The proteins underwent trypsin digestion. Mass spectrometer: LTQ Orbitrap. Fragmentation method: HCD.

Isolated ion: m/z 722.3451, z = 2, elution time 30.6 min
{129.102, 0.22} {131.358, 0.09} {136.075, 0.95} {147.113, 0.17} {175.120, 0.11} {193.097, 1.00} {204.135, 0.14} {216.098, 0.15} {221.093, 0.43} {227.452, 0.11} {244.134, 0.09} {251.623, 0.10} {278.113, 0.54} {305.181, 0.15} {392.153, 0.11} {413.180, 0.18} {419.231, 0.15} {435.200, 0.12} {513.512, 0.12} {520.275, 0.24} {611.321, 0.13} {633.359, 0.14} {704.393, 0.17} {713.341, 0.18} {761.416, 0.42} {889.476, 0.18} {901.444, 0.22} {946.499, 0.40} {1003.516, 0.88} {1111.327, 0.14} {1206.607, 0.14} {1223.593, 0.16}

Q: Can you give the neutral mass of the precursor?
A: By the relation M = (m/z − 1.00728) × 2, M is 1442.676 Da.

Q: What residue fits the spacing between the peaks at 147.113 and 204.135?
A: They sit 57.022 apart, and that matches glycine (G) (residue mass 57.021).

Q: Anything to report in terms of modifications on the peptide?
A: No modifications to list.

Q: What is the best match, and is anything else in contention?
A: GYGYGGGAGALTNTGK
Reliability: 99%

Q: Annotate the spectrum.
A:
193.097  a2
136.075  immonium Y
1003.516  y12
278.113  b3
221.093  b2
761.416  y8
946.499  y11
520.275  y5
129.102  y1-H2O
889.476  y10
713.341  prec-H2O(2+)
147.113  y1
704.393  y7
1223.593  y14
419.231  y4
216.098  TN internal
305.181  y3
204.135  y2
633.359  y6

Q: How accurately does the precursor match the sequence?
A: The calculated m/z is 722.3468, so the error is -2.3 ppm.

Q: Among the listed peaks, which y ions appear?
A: y1, y2, y3, y4, y5, y6, y7, y8, y10, y11, y12 and y14.

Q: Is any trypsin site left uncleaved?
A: Count: 0.

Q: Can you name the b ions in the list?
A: b2 and b3.